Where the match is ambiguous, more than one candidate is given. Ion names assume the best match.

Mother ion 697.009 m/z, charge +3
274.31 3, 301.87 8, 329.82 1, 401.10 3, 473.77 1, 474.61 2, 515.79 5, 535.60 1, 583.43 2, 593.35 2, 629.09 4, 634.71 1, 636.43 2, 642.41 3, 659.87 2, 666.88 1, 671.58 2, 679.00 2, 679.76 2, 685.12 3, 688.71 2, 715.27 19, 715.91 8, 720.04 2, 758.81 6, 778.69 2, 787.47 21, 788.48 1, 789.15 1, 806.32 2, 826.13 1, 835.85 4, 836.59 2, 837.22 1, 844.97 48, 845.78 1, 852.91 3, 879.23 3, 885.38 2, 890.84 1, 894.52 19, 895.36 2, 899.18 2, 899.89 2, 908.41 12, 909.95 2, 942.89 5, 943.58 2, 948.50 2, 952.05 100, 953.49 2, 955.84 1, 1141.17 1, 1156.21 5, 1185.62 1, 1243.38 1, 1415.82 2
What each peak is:
ion	m/z
b3	301.87
b4	401.10
y11^2	593.35
b7	659.87
y13^2	715.27
y14^2	758.81
y15^2	787.47
y16-H2O^2	835.85
y16^2	844.97
y17-H2O^2	885.38
y17^2	894.52
b18^2	908.41
y18-H2O^2	942.89
y18^2	952.05
Plausible peptides:
#1 SVDVDGSPFDIGGGHFLDVR: 99%
Elemental formula: C92H137N25O31; Cleavages seen: 8 of 19; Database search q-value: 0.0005; Protein: UDP-galactopyranose mutase (C8U37_10244, A0A2T5IQ39); Position in protein: 42-61; Organism: Trichococcus patagoniensis

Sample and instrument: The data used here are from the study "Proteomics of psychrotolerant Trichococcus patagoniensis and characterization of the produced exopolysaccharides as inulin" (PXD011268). Origin (species): Trichococcus patagoniensis. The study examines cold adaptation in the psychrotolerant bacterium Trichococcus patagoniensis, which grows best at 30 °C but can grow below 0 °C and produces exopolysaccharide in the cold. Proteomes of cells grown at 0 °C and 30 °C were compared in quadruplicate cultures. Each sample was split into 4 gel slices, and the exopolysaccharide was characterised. Proteins were digested with trypsin. Data were collected with CID fragmentation on LTQ Orbitrap. The fragment scans are low resolution (about ±0.5 m/z).